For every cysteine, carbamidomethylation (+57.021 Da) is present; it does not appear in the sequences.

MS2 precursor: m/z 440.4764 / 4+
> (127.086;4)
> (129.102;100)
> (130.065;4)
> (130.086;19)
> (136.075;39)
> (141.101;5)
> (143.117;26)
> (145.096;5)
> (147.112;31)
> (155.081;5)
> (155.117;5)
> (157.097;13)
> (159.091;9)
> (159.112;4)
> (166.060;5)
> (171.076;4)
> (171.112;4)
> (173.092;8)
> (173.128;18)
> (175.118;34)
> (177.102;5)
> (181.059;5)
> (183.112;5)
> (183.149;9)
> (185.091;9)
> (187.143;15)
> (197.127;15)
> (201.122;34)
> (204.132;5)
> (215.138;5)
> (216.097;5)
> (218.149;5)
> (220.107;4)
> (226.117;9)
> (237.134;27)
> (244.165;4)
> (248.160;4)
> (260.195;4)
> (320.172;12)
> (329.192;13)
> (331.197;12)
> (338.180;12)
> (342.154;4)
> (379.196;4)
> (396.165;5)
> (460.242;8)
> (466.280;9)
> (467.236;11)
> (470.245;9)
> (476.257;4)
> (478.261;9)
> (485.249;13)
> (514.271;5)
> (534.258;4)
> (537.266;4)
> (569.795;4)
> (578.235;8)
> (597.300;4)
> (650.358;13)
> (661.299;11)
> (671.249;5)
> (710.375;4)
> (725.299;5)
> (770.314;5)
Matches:
#1 VHTFIATSQIHM(+15.99)ETK | fairly confident, 90%
Modified residues: oxidation on M12 | Theoretical neutral mass: 1757.8771 Da | Matched intensity: 36% | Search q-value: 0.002 | Taxon: Phaeodactylum tricornutum | Precursor neutral mass: 1757.876 Da | Order not fixed by the main ion series: V1-H2, I5-I10, H11-E13
Ion assignments:
147.11	y1
248.16	y2
661.30	y5
237.13	b2
338.18	b3
485.25	b4
129.10	y1-H2O
130.09	y1-NH3
460.24	y4-CH4SO
597.30	y5-CH4SO
710.38	y6-CH4SO
320.17	b3-H2O
467.24	b4-H2O

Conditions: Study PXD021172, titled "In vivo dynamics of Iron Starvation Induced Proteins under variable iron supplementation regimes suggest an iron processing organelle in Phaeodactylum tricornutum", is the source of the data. The analysed material came from Phaeodactylum tricornutum. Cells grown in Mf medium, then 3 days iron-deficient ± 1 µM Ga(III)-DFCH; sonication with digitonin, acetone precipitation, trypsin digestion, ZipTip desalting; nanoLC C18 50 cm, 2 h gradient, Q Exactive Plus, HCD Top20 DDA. Conditions of this sample: material: cells. The proteins were cleaved with trypsin. Recorded on Q Exactive Plus.